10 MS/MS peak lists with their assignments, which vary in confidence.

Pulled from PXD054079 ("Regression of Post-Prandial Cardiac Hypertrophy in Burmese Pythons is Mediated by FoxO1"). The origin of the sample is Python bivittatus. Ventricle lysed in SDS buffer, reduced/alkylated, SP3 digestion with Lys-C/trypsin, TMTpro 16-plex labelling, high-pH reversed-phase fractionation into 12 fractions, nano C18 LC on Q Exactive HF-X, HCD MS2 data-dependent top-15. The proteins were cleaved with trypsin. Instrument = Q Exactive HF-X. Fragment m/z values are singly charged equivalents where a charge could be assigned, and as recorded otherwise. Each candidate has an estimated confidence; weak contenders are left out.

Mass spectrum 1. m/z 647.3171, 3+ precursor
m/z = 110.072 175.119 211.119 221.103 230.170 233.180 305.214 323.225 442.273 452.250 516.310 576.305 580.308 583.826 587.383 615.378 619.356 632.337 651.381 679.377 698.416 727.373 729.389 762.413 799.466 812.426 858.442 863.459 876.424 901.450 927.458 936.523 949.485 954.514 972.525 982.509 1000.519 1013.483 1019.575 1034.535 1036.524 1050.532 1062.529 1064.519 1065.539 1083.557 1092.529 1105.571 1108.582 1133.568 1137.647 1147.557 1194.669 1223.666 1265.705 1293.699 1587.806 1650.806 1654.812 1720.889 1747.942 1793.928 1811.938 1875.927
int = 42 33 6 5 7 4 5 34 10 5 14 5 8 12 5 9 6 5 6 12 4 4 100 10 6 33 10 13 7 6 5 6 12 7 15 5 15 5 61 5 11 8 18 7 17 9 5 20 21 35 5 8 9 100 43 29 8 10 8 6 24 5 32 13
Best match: [TMTpro]-M[Dioxidation]QVMTHM[Oxidation]PAAISDR
Estimated probability: 0.25
Runners-up: [TMTpro]-MQVM[Dioxidation]THM[Oxidation]PAAISDR, probability 0.10
Observed mass: 1938.929 Da
Annotation (top candidate): H immonium (110.072), y_1 (175.119), tag ion (305.214), y_6 (632.337), y_7 (729.389), y_8-CH4SO (812.426), y_8 (876.424), b_5 (927.458), y_9-CH4SO (949.485), y_9 (1013.483), a_6 (1036.524), y_10-CH4SO (1050.532), b_6 (1064.519), b_7-CH4SO (1147.557), b_12 (1650.806)

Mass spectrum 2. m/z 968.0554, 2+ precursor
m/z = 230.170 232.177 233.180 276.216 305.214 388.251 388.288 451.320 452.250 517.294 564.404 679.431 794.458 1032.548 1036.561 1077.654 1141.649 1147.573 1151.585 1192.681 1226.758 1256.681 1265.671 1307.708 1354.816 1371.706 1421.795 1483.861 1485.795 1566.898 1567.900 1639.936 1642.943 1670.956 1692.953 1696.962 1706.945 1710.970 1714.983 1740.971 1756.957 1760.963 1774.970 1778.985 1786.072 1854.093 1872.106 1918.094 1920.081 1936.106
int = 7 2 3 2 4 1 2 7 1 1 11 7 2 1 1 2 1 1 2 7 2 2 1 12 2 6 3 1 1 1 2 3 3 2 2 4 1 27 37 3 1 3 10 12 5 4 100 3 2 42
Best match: [TMTpro]-M[Oxidation]EQK[TMTpro]N[Deamidated]DLK[TMTpro]
Estimated probability: 0.90
Formula: C65[13C]21H146N14[15N]6O26S
Backbone bonds with an ion: 7 of 7
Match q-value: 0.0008
Observed mass: 1934.096 Da
Order not shown by the fragments: none
Annotation: tag ion (305.214), y_1 (451.320), b_1 (452.250), b_2-CH4SO (517.294), y_2 (564.404), y_3 (679.431), y_4 (794.458), b_4-CH4SO (1077.654), b_4 (1141.649), b_5-CH4SO (1192.681), y_5 (1226.758), b_5 (1256.681), b_6-CH4SO (1307.708), y_6 (1354.816), b_6 (1371.706), y_7 (1483.861)

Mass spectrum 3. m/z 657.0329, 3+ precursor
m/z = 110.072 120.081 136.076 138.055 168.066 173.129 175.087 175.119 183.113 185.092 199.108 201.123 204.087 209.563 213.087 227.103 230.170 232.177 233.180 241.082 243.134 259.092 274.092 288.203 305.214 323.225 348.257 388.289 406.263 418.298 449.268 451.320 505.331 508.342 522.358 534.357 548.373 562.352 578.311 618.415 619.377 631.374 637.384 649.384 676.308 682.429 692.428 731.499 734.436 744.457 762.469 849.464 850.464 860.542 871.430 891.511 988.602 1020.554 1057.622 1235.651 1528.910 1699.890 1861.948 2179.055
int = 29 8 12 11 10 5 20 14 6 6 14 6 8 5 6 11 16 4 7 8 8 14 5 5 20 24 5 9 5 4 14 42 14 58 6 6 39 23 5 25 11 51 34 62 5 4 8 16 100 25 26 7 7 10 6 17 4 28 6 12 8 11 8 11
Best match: [TMTpro]-GSISIEEVDPEGK[TMTpro] via the M+1 peak
Estimated probability: 0.99
Formula: C73[13C]14H144N16[15N]4O30
Backbone bonds with an ion: 11 of 12
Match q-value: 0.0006
Observed mass: 1968.077 Da (M+1 peak)
Order not shown by the fragments: G1-S2
Annotation: int(SI-CO) (173.129), int(SI-H2O) (183.113), int(DP-CO) (185.092), int(PE-CO) (199.108), int(SI) (201.123), int(DP) (213.087), int(PE) (227.103), int(EE-H2O) (241.082), int(IE) (243.134), int(EE) (259.092), tag ion (305.214), b_2 (449.268), y_1 (451.320), y_2 (508.342), a_3 (534.357), b_3 (562.352), y_3-H2O (619.377), b_4-H2O (631.374), y_3 (637.384), b_4 (649.384), y_4 (734.436), b_5-H2O (744.457), b_5 (762.469), y_5 (849.464), y_5 iso1 (850.464), b_6 (891.511), b_7 (1020.554)

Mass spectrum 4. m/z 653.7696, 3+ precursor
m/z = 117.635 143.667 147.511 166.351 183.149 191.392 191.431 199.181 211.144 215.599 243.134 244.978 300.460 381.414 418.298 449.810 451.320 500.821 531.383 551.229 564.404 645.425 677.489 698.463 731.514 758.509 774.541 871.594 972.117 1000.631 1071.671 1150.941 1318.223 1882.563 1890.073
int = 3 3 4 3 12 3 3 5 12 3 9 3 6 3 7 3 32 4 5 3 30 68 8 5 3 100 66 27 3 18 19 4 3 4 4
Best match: [TMTpro]-LINIIEAIPLIK[TMTpro] via the M+1 peak
Estimated probability: 0.99
Formula: C81[13C]14H166N16[15N]4O22
Backbone bonds with an ion: 11 of 11
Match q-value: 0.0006
Observed mass: 1958.287 Da (M+1 peak)
Order not shown by the fragments: none
Annotation: int(IP-CO) (183.149), int(IP) (211.144), int(IE) (243.134), b_1 (418.298), y_1 (451.320), b_2 (531.383), y_2 (564.404), b_3 (645.425), y_3 (677.489), b_4 (758.509), y_4 (774.541), b_5 (871.594), b_6 (1000.631), b_7 (1071.671)

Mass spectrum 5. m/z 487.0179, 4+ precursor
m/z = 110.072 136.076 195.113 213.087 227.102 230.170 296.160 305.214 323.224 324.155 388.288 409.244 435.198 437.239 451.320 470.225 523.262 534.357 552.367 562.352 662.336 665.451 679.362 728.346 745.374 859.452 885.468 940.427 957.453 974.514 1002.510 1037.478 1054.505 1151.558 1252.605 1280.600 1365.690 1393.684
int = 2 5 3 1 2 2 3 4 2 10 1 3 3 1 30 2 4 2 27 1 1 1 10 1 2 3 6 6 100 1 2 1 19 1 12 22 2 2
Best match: YDRPGRPDPPEITK[TMTpro]
Estimated probability: 0.99
Formula: C80[13C]7H138N22[15N]2O26
Backbone bonds with an ion: 8 of 13
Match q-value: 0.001
Observed mass: 1944.042 Da
Order not shown by the fragments: Y1-R3, P4-R6, P7-D8
Annotation: Y immonium (136.076), int(PP) (195.113), int(PD) (213.087), int(PE) (227.102), tag ion (305.214), int(PPE) (324.155), b_3 (435.198), int(PPEI) (437.239), y_1 (451.320), b_8-H2O++ (470.225), int(PGRPD) (523.262), y_2-H2O (534.357), y_2 (552.367), y_3 (665.451), b_6-NH3 (728.346), b_6 (745.374), b_8-NH3 (940.427), b_8 (957.453), b_9-NH3 (1037.478), b_9 (1054.505), b_10 (1151.558), a_11 (1252.605), b_11 (1280.600), a_12 (1365.690), b_12 (1393.684)

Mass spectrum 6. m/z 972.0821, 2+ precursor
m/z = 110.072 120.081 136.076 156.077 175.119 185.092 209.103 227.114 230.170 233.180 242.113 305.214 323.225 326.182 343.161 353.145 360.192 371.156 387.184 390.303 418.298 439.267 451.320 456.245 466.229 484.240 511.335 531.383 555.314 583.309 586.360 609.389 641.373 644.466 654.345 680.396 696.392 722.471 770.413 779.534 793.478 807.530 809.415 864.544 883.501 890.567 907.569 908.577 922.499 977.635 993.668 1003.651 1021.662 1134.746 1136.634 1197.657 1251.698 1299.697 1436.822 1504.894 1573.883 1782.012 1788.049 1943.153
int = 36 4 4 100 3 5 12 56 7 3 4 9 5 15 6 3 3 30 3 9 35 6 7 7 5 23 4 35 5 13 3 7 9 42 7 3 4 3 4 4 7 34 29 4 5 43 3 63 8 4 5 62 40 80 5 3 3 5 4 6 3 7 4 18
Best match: [TMTpro]-LLLYTILPSGELVAH
Estimated probability: 0.99
Formula: C86[13C]7H152N18[15N]2O24
Backbone bonds with an ion: 11 of 14
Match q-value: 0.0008
Observed mass: 1942.150 Da
Order not shown by the fragments: P8-E11
Annotation: H immonium (110.072), Y immonium (136.076), y_1 (156.077), int(PS) (185.092), y_2-H2O (209.103), y_2 (227.114), int(PSG) (242.113), tag ion (305.214), y_3 (326.182), int(PSGE) (371.156), int(SGEL) (387.184), a_1 (390.303), b_1 (418.298), y_4 (439.267), int(PSGEL) (484.240), b_2 (531.383), int(PSGELV) (583.309), b_3 (644.466), a_4 (779.534), b_4 (807.530), y_8 (809.415), b_5-H2O (890.567), b_5 (908.577), y_9 (922.499), a_6 (993.668), b_6-H2O (1003.651), b_6 (1021.662), b_7 (1134.746), y_11 (1136.634), y_12 (1299.697), b_11 (1504.894), precursor (1943.153)

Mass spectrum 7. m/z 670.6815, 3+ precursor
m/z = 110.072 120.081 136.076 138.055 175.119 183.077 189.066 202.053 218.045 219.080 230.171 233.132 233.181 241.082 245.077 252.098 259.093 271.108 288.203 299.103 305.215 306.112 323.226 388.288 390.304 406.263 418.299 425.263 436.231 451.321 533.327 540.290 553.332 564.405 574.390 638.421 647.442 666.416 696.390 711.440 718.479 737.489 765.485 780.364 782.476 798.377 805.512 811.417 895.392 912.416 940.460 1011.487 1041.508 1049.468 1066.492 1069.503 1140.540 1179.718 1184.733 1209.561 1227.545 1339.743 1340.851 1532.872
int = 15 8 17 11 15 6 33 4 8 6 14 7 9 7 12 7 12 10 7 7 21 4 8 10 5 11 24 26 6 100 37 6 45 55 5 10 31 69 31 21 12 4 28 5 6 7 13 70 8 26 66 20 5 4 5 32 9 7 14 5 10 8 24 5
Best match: [TMTpro]-LDYDEEASAM[Oxidation]LK[TMTpro] via the M+1 peak
Estimated probability: 0.90
Formula: C75[13C]14H143N15[15N]4O30S
Backbone bonds with an ion: 11 of 11
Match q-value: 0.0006
Observed mass: 2009.023 Da (M+1 peak)
Order not shown by the fragments: none
Annotation: Y immonium (136.076), int(AM[Oxidation]) (219.080), int(EE-H2O) (241.082), int(DE) (245.077), int(EE) (259.093), tag ion (305.215), int(SAM[Oxidation]) (306.112), a_1 (390.304), b_1 (418.299), y_1 (451.321), b_2 (533.327), y_2 (564.405), y_3-CH4SO (647.442), b_3 (696.390), y_3 (711.440), y_4-CH4SO (718.479), y_4 (782.476), y_5-CH4SO (805.512), b_4 (811.417), b_5 (940.460), a_6 (1041.508), b_6 (1069.503), b_7 (1140.540), b_8-H2O (1209.561)

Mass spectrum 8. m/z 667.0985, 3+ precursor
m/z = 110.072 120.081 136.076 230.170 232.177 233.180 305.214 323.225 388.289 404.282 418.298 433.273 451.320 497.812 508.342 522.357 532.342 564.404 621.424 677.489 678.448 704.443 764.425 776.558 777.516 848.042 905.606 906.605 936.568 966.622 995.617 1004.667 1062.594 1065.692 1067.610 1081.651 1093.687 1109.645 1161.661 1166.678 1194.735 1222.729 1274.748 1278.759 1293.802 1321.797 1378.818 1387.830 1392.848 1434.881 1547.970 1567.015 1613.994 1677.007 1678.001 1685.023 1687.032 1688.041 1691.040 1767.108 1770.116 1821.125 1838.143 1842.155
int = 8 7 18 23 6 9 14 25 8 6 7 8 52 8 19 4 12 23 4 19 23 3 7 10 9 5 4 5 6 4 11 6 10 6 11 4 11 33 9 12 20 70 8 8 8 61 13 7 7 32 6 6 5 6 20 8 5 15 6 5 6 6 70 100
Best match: [TMTpro]-QK[TMTpro]EVEVLIK[TMTpro] via the M+1 peak
Estimated probability: 0.99
Formula: C73[13C]21H163N15[15N]6O24
Backbone bonds with an ion: 7 of 8
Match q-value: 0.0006
Observed mass: 1998.274 Da (M+1 peak)
Order not shown by the fragments: K2-E3
Annotation: tag ion (305.214), b_1 (433.273), y_1 (451.320), b_3++ (497.812), y_2 (564.404), y_3 (677.489), y_4 (776.558), y_5 (905.606), y_5 iso1 (906.605), a_3 (966.622), y_6 (1004.667), a_4 (1065.692), b_4 (1093.687), a_5 (1194.735), b_5 (1222.729), a_6 (1293.802), b_6 (1321.797), b_7 (1434.881), b_8 (1547.970)

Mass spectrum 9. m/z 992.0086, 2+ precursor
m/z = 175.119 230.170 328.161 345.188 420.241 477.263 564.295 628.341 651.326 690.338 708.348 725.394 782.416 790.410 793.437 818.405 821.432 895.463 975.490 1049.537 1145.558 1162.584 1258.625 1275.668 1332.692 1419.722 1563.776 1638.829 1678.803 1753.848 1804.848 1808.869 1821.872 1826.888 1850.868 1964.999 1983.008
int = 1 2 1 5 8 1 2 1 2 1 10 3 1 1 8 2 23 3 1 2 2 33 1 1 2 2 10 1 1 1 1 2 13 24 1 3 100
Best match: [TMTpro]-DGSSGIP[Oxidation]GPP[Oxidation]GPP[Oxidation]GLP[Oxidation]GR
Estimated probability: 0.75
Observed mass: 1982.003 Da
Annotation: y_1 (175.119), y_3-NH3 (328.161), y_3 (345.188), b_1 (420.241), b_2 (477.263), b_3 (564.295), y_6 (628.341), b_4 (651.326), b_5-H2O (690.338), b_5 (708.348), y_7 (725.394), y_8 (782.416), a_6 (793.437), b_6 (821.432), y_9 (895.463), y_10-NH3 (975.490), y_11 (1049.537), y_12-NH3 (1145.558), y_12 (1162.584), b_11 (1258.625), y_13 (1275.668), y_14 (1332.692), y_15 (1419.722), y_17 (1563.776), b_15 (1638.829), precursor (1983.008)

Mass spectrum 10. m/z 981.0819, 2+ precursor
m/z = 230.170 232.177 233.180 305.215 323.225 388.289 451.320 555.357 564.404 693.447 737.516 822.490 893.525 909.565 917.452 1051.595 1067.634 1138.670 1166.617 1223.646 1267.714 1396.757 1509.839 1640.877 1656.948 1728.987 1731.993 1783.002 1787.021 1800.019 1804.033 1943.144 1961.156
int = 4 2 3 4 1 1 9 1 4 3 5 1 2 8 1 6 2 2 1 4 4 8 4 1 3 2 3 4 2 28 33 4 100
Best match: [TMTpro]-K[TMTpro]GDSAAEELK[TMTpro] via the M+1 peak
Estimated probability: 0.99
Formula: C67[13C]21H149N15[15N]6O27
Backbone bonds with an ion: 8 of 9
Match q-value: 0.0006
Observed mass: 1960.149 Da (M+1 peak)
Order not shown by the fragments: S4-A5
Annotation: tag ion (305.215), y_1 (451.320), y_2 (564.404), y_3 (693.447), b_1 (737.516), y_4 (822.490), y_5 (893.525), b_3 (909.565), y_7 (1051.595), b_5 (1067.634), b_6 (1138.670), y_8 (1166.617), y_9 (1223.646), b_7 (1267.714), b_8 (1396.757), b_9 (1509.839)